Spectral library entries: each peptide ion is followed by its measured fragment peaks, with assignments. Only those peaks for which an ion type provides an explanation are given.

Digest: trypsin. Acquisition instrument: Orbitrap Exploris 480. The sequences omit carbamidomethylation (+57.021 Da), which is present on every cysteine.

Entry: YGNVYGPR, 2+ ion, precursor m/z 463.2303
#1 (136.0756) 100 "Y immonium"
#2 (175.1172) 7 "y1"
#3 (193.0968) 9 "a2"
#4 (221.0933) 11 "b2"
#5 (329.1933) 21 "y3"
#6 (454.7231) 7 "p-NH3^2"
#7 (492.2584) 37 "y4"
#8 (591.3262) 11 "y5"
#9 (705.3666) 18 "y6"
#10 (745.3624) 12 "y7-NH3"
#11 (762.3860) 24 "y7"
Posterior probability: 0.99